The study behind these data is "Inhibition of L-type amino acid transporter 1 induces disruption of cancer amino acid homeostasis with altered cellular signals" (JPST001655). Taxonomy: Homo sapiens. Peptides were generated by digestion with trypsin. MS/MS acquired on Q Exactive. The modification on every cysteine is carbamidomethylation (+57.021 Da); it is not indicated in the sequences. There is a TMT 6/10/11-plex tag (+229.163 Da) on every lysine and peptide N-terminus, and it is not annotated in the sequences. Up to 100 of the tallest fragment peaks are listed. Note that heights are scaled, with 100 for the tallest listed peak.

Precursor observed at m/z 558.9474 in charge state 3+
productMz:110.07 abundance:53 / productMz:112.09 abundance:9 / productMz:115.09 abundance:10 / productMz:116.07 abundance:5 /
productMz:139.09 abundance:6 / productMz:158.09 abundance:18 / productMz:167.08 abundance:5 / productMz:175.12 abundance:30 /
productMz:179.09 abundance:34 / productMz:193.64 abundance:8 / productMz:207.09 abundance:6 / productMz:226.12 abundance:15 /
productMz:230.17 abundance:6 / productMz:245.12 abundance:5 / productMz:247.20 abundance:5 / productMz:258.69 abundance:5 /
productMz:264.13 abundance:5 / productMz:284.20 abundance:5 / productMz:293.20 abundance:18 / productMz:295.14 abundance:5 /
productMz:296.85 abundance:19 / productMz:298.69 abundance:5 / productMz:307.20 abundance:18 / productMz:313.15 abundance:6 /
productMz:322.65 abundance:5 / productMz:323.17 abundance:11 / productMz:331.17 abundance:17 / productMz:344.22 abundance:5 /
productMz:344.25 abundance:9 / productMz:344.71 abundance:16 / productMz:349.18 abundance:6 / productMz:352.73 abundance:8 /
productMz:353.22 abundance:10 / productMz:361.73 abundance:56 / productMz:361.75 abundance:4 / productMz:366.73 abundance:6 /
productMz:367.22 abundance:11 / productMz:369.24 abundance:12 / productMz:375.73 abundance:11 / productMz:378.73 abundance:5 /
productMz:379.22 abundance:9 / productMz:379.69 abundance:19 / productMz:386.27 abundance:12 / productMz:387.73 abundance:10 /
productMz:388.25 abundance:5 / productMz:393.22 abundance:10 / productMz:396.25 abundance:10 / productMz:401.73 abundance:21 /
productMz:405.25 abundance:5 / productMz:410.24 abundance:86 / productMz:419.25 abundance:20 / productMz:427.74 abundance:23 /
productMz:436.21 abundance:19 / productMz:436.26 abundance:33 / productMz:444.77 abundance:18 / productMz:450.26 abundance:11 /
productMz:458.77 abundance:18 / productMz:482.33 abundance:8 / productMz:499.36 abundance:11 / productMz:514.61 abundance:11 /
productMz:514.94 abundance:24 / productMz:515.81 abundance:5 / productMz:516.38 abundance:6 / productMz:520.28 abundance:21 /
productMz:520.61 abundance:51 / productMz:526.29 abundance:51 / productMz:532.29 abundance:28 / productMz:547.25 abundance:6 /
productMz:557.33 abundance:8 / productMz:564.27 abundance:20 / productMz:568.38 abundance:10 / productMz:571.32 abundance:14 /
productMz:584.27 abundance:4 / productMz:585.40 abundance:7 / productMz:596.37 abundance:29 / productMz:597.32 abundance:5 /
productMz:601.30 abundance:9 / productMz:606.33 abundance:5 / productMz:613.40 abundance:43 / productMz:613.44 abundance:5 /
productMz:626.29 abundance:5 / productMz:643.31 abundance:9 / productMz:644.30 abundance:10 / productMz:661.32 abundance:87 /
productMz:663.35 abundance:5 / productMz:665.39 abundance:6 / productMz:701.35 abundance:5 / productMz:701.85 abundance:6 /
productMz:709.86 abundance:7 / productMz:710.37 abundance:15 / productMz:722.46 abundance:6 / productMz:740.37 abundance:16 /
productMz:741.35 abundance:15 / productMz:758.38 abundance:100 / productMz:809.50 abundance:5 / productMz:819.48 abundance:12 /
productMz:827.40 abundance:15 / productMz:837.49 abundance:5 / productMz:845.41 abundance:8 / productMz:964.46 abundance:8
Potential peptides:
1. RLNHS(+79.97)PPQSSSR, 99%
Modifications: phosphorylation on S5; Molecular formula: C63[13C]4H113N23[15N]O24P; Error: +0.1 ppm; Share of listed intensity explained: 56%; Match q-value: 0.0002; Protein: RNA-binding protein 26 (RBM26, Q5T8P6); Location: 123-134; Neutral mass: 1673.820 Da; Residues whose order the peaks leave open: none
Peak annotations: imm. H at 110.07, imm. R-NH3 at 112.09, y1-NH3 at 158.09, y1 at 175.12, b1^2 at 193.64, PQ internal at 226.12, whole tag at 230.17, y2-NH3 at 245.12, PQS-H2O internal at 295.14, b3-NH3^2 at 298.69, b3^2 at 307.20, PQS internal at 313.15, y6-NH3^2 at 322.65, PPQ internal at 323.17, y6^2 at 331.17, y3 at 349.18, b4-H2O^2 at 366.73, b4-NH3^2 at 367.22, b4^2 at 375.73, y7^2 at 379.69, b1 at 386.27, b5-H3PO4^2 at 410.24, y4 at 436.21, b6-H3PO4^2 at 458.77, b2-NH3 at 482.33, b2 at 499.36, parent-H3PO4^3 at 526.29, y5-NH3 at 547.25, y5 at 564.27, b8-H3PO4^2 at 571.32, PPQSSS internal at 584.27, a3 at 585.40, b3-NH3 at 596.37, b3 at 613.40, y6-H2O at 643.31, y6-NH3 at 644.30, y6 at 661.32, y7-H2O at 740.37, y7-NH3 at 741.35, y7 at 758.38, b5-H3PO4 at 819.48, y8-H3PO4 at 827.40, y9-H3PO4 at 964.46